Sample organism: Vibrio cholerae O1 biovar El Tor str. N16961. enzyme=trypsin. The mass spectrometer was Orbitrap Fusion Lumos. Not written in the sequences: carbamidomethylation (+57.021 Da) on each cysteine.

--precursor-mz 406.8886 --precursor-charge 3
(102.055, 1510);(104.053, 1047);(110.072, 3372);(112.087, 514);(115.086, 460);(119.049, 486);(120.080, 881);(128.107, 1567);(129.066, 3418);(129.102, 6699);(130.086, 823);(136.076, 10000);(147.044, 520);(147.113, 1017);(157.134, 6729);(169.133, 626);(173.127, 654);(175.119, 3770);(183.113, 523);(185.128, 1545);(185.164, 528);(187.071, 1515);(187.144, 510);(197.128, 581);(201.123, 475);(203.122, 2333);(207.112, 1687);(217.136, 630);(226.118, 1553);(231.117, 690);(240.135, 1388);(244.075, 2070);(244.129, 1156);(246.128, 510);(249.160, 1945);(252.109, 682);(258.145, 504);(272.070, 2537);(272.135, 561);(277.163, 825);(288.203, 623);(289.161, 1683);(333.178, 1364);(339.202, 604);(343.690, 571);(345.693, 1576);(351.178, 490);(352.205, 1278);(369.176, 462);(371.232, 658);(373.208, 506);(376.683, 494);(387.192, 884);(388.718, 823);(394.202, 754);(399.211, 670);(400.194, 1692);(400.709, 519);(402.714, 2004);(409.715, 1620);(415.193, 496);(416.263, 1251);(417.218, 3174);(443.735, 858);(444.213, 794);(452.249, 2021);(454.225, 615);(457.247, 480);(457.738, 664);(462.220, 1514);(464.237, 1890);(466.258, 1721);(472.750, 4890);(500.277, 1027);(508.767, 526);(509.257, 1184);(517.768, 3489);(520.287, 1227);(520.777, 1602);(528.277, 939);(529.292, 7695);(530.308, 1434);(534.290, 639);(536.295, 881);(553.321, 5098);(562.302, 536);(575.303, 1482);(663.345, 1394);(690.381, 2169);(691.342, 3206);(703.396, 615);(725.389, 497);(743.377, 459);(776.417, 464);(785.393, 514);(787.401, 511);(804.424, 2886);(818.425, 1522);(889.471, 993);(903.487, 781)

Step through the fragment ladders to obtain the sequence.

Precursor record: m/z 406.8886 | charge 3+ | neutral mass 1217.644 Da.

The y series goes from the C-terminus, and its starting value is water plus a proton (19.018):
y1 175.119: +156.101 = R
y2 288.203: +113.084 = L/I
y3 416.263: +128.060 = Q
y4 553.321: +137.058 = H
y5 690.381: +137.060 = H
y6 804.424: +114.043 = N
y7 903.487: +99.063 = V
Beyond the last y ion, up to the whole peptide (MH+): 315.16 = a gap (residues unknown)

Putting the steps together: (315.16 Da)VNHHQLR. This is not a full sequence. Mass does not tell L from I, so L stands for either.

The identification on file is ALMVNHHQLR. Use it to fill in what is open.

315.16 = ALM (calculated 315.162)
The whole peptide comes to 1217.645 Da, against 1217.644 measured.

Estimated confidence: secure
Peak labels:
157.134 a2
553.321 y4
175.119 y1
517.768 y8++
110.072 Imm-H
804.424 y6
690.381 y5
452.249 y7++
402.714 y6++
345.693 y5++
185.128 b2
416.263 y3
509.257 y8-NH3++
104.053 Imm-M
536.295 y4-NH3
443.735 y7-NH3++
277.163 y4++
903.487 y7
394.202 y6-NH3++
288.203 y2
785.393 b7-H2O
112.087 Imm-R-NH3
787.401 y6-NH3
351.178 internal-VNH